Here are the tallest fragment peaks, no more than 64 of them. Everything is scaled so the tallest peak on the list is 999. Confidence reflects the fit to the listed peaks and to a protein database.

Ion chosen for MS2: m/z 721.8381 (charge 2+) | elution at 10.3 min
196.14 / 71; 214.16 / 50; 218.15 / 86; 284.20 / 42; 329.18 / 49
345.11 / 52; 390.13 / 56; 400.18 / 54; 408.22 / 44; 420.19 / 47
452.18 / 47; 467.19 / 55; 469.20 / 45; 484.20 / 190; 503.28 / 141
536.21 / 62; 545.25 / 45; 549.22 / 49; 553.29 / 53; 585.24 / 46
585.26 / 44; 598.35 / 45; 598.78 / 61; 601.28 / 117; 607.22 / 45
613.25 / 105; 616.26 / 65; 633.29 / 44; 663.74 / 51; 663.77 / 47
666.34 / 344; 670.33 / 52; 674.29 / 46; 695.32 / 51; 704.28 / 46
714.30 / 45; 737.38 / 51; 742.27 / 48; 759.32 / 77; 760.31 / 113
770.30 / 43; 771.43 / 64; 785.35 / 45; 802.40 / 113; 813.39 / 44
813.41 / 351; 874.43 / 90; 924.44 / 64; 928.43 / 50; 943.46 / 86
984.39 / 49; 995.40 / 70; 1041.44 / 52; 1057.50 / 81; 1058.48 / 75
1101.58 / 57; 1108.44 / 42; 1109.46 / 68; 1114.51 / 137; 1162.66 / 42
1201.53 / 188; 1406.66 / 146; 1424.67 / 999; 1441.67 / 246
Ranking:
- QISGDEFYADVAK - 0.99
Monoisotopic mass: 1441.6725 Da | Share of listed intensity explained: 37% | Cleavages seen: 7 of 12 | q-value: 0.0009 | Protein match: Spermatogenesis-associated protein 20 (Spata20, Q80YT5) | Precursor neutral mass: 1441.662 Da | Cleavage: one end was not made by the enzyme | Residues the ladder does not order: Q1-I2, D5-E6, A9-V11, A12-K13
Peaks accounted for:
y7 813.41
y6 666.34
b5-NH3 484.20
y11 1201.53
y5 503.28
y10 1114.51
y11^2+ 601.28
b7-NH3 760.31
b6-NH3 613.25
y2 218.15
y9 1057.50
b7-H2O 759.32
b10-NH3 1109.46
y8-H2O 924.44
a2 214.16
b3 329.18
b10-H2O 1108.44

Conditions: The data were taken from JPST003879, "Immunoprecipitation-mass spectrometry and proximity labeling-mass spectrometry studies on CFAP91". Material from Mus musculus was analysed. Conditions of this sample: method: nanoLC-MS/MS, timsTOF Pro. Digested with trypsin.